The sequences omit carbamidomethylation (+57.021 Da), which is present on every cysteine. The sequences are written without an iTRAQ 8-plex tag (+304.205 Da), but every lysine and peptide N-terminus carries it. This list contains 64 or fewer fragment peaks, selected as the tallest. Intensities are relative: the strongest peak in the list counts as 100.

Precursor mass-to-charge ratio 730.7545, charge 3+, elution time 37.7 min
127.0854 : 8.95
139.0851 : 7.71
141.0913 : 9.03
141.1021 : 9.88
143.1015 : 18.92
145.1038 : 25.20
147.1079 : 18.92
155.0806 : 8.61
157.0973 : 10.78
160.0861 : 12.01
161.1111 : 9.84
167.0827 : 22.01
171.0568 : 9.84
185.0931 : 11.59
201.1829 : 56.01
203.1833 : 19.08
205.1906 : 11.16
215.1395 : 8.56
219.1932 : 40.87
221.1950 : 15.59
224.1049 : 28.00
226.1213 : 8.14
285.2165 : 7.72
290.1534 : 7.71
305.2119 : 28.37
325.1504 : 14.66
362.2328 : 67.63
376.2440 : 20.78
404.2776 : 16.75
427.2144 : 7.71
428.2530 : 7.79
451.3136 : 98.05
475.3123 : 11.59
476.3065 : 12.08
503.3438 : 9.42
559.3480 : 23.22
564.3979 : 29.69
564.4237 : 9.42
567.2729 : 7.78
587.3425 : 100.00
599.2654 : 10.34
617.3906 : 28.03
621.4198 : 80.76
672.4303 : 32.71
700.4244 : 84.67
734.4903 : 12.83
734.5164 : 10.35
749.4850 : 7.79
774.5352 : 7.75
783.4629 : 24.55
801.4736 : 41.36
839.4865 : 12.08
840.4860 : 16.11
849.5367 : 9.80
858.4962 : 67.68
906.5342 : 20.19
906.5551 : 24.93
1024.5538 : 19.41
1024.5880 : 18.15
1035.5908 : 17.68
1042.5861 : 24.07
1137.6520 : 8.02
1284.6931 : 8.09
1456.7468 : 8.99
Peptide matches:
* GPQITGPSLEGDLGLK	0.99
Mods: only the fixed ones
Bonds covered: 13 of 15
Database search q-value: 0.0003
From protein: AHNAK nucleoprotein (Ahnak, E9Q616)
Position in protein: 378-393
Taxon: Mus musculus
Observed mass: 2189.242 Da
Residues the ladder does not order: P2-Q3, P7-S8
Fragment assignments: 127.0854 = internal GP-CO, 155.0806 = internal GP, 157.0973 = internal PS-CO, 185.0931 = internal PS, 215.1395 = internal IT, 305.2119 = tag ion, 362.2328 = b1, 427.2144 = internal PSLE, 451.3136 = y1, 559.3480 = a3, 564.3979 = y2, 587.3425 = b3, 599.2654 = internal PSLEGD, 621.4198 = y3, 672.4303 = a4, 700.4244 = b4, 734.5164 = y4, 783.4629 = b5-H2O, 801.4736 = b5, 840.4860 = b6-H2O, 849.5367 = y5, 858.4962 = b6, 906.5551 = y6, 1035.5908 = y7, 1042.5861 = b8, 1137.6520 = b9-H2O, 1284.6931 = b10, 1456.7468 = b12

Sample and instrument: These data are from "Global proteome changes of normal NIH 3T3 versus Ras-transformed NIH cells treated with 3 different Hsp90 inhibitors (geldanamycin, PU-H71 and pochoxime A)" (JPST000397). Organism: Mus musculus. The sample: material: cultured fibroblast cells; time: 24 h treatment; medium: DMEM with 10% fetal bovine serum; mixed in run: normal NIH-3T3 and Ras-transformed NIH-3T3 cells treated with vehicle (DMSO), geldanamycin, PU-H71 or pochoxime A. The protease used was trypsin. The data come from TripleTOF 5600.